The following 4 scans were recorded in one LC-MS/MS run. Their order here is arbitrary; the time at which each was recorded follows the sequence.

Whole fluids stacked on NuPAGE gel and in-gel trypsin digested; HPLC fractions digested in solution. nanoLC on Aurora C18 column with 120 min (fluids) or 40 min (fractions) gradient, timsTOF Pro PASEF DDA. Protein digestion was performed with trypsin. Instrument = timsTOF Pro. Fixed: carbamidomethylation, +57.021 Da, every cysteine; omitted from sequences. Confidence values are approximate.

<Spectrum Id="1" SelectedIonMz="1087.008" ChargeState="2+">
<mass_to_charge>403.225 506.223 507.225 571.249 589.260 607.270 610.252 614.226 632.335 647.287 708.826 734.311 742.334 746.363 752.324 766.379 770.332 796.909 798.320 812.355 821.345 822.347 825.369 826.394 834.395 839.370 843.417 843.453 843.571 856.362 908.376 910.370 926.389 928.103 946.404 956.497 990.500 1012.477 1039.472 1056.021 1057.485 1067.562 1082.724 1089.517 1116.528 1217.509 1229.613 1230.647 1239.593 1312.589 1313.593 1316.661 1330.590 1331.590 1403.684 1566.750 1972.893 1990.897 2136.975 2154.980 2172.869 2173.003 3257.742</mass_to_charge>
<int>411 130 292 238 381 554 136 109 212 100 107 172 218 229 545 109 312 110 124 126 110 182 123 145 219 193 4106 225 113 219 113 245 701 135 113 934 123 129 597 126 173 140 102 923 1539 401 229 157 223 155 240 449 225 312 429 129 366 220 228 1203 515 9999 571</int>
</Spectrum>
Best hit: SLSSMTYSSLCIPDDIVER (prob. 0.99)
Matched peaks: [(403.225, "y3 +VER"), (746.363, "y6 +DDI"), (843.417, "y7 +P"), (956.497, "y8 +I"), (1116.528, "y9 +C"), (1229.613, "y10 +L"), (1316.661, "y11 +S"), (1403.684, "y12 +S"), (1566.750, "y13 +Y"), (834.395, "y14 2+ +T"), (1972.893, "y17 +SSM"), (506.223, "b5"), (607.270, "b6 +T"), (770.332, "b7 +Y"), (1057.485, "b10 +SSL"), (1217.509, "b11 +C"), (1330.590, "b12 +I"), (826.394, "y7-NH3"), (589.260, "b6-H2O"), (752.324, "b7-H2O"), (926.389, "b9-H2O"), (1039.472, "b10-H2O"), (1312.589, "b12-H2O"), (742.334, "a7"), (2173.003, "parent"), (1313.593, "b12-H2O M+1"), (1331.590, "b12 M+1")]
RT: 80.3 min

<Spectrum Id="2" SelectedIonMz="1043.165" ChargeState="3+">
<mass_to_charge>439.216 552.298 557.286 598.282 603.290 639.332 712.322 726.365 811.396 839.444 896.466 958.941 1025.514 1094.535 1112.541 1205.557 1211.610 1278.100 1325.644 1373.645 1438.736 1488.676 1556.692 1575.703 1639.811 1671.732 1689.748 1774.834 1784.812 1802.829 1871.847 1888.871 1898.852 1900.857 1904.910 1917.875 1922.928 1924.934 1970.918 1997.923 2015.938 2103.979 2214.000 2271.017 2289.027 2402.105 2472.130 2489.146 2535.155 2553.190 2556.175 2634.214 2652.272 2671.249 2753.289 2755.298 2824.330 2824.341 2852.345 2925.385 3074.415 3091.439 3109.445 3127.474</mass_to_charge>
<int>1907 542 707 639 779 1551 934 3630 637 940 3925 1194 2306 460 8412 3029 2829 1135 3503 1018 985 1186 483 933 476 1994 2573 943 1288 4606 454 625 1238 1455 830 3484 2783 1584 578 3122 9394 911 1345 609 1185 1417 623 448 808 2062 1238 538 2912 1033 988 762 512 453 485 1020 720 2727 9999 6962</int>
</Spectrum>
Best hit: TTTATVGYHCLPADSNLNVSEGLSSIYEK (prob. 0.99)
Matched peaks: [(439.216, "y3 +YEK"), (552.298, "y4 +I"), (639.332, "y5 +S"), (726.365, "y6 +S"), (839.444, "y7 +L"), (896.466, "y8 +G"), (1025.514, "y9 +E"), (1112.541, "y10 +S"), (1211.610, "y11 +V"), (1325.644, "y12 +N"), (1438.736, "y13 +L"), (1639.811, "y15 +SN"), (1922.928, "y18 +PAD"), (2553.190, "y23"), (2652.272, "y24 +V"), (2753.289, "y25 +T"), (2824.341, "y26 +A"), (2925.385, "y27 +T"), (1205.557, "b11"), (603.290, "b11 2+"), (1373.645, "b13 +PA"), (1488.676, "b14 +D"), (1575.703, "b15 +S"), (1689.748, "b16 +N"), (1802.829, "b17 +L"), (958.941, "b18 2+ +N"), (2015.938, "b19 +V"), (2289.027, "b22 +SEG"), (2402.105, "b23 +L"), (2489.146, "b24 +S"), (2852.345, "b27 +SIY"), (1094.535, "y10-H2O"), (811.396, "y15-H2O 2+"), (1904.910, "y18-H2O"), (2535.155, "y23-H2O"), (2634.214, "y24-H2O"), (557.286, "b6-H2O"), (1671.732, "b16-H2O"), (1784.812, "b17-H2O"), (1898.852, "b18-H2O"), (1997.923, "b19-H2O"), (2214.000, "b21-H2O"), (2271.017, "b22-H2O"), (2472.130, "b24-NH3"), (2671.249, "b26-H2O"), (1774.834, "a17"), (2824.330, "a27"), (3127.474, "parent"), (598.282, "int. PADSNL")]
RT: 72.0 min

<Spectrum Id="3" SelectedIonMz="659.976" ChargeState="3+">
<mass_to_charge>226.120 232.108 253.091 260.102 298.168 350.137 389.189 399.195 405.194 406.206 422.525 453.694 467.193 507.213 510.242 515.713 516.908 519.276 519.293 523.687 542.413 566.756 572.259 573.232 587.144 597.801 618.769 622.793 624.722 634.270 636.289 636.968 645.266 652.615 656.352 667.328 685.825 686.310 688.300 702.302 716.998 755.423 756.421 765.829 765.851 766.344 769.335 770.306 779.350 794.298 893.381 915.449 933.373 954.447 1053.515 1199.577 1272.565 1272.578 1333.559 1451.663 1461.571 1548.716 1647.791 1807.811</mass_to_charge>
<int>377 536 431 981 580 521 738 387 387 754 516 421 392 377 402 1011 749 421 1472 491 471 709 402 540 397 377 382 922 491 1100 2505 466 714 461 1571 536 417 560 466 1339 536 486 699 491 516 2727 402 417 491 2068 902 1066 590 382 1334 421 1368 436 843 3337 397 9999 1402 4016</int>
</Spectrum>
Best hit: AVCVPHDFHCVHLQMK (prob. 0.99)
Matched peaks: [(406.206, "y3 +QMK"), (519.293, "y4 +L"), (656.352, "y5 +H"), (755.423, "y6 +V"), (915.449, "y7 +C"), (1199.577, "y9 +FH"), (1451.663, "y11 +HD"), (1548.716, "y12 +P"), (1647.791, "y13 +V"), (1807.811, "y14 +C"), (779.350, "b7"), (389.189, "y3-NH3"), (765.851, "y12-H2O 2+"), (766.344, "y12-NH3 2+"), (253.091, "int. HD"), (634.270, "int. PHDFH"), (794.298, "int. PHDFHC")]
RT: 45.2 min

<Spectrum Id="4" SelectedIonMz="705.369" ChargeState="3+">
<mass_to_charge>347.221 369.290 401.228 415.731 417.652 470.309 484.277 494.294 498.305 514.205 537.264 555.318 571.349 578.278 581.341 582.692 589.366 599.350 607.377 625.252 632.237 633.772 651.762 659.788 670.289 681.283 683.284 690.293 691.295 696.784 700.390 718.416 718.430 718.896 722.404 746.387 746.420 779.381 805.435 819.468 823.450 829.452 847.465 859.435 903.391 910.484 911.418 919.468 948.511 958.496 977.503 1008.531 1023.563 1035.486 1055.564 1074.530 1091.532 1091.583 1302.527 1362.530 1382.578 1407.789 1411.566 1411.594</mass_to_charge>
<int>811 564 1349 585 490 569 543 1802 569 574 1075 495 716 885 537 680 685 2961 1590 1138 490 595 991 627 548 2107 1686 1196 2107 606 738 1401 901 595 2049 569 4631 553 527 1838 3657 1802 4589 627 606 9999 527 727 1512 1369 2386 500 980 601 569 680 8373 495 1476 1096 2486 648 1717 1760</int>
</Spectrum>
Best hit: VRLETFTEDLSTDIFTVK (prob. 0.99)
Matched peaks: [(494.294, "y4"), (607.377, "y5 +I"), (722.404, "y6 +D"), (823.450, "y7 +T"), (910.484, "y8 +S"), (1023.563, "y9 +L"), (498.305, "b4"), (599.350, "b5 +T"), (746.420, "b6 +F"), (847.465, "b7 +T"), (1091.532, "b9 +ED"), (589.366, "y5-H2O"), (805.435, "y7-H2O"), (581.341, "b5-H2O"), (829.452, "b7-H2O"), (958.496, "b8-H2O"), (537.264, "b9-H2O 2+"), (470.309, "a4"), (819.468, "a7")]
RT: 84.6 min